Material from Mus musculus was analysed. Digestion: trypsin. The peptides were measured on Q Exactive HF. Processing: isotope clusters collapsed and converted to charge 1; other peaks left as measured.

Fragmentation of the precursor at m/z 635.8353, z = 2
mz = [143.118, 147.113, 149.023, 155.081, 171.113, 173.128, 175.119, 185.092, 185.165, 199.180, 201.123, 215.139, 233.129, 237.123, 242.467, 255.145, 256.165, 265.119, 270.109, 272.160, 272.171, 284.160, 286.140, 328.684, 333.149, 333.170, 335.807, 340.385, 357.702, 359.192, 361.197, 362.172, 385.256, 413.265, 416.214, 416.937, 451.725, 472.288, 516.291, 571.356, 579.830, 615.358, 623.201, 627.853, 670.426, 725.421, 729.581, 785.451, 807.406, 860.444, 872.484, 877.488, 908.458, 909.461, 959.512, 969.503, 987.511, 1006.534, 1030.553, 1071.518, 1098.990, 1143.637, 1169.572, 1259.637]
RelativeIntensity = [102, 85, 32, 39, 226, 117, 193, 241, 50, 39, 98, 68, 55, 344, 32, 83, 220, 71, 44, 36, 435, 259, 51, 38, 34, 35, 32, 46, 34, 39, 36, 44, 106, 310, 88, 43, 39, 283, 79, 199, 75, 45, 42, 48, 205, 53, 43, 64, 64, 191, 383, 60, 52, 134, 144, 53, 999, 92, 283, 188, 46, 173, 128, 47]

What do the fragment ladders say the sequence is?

The precursor ion at m/z 635.8353 carries charge 2+, so its neutral mass is 1269.656 Da.

From a start of water plus a proton (19.018), the y ions read from the C-terminal end:
y1 175.119: +156.101 = R
y2 272.171: +97.052 = P
y3 385.256: +113.085 = L/I
y4 472.288: +87.032 = S
y5 571.356: +99.068 = V
y6 670.426: +99.070 = V
y7 785.451: +115.025 = D
y8 872.484: +87.033 = S
y9 987.511: +115.027 = D
MH+ minus the last y ion: 283.15 = an unread stretch

Start at 1.007 (a proton) and follow the b series from the N-terminus:
b2 185.092: +184.085 = a mass that would fit P + S
b3 284.160: +99.068 = V

That gives <gap 184.085>VDSDVVSLPR; these steps do not settle the rest. Mass does not tell L from I, so L stands for either.

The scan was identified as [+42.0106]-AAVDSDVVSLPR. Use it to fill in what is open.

[+42.0106]-AA accounts for the 184.085 gap (calc. 184.085).
Total: 1269.656 Da calculated, 1269.656 Da from the precursor.

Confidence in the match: 0.99
Labelled peaks: 143.12 = internal-AV-CO, 171.11 = internal-AV, 173.13 = internal-SL-CO, 175.12 = y1, 185.09 = b2, 201.12 = internal-SL, 255.15 = y2-NH3, 256.17 = a3, 272.17 = y2, 284.16 = b3, 286.14 = internal-AVD, 385.26 = y3, 472.29 = y4, 571.36 = y5, 670.43 = y6, 785.45 = y7, 872.48 = y8, 969.50 = y9-H2O, 987.51 = y9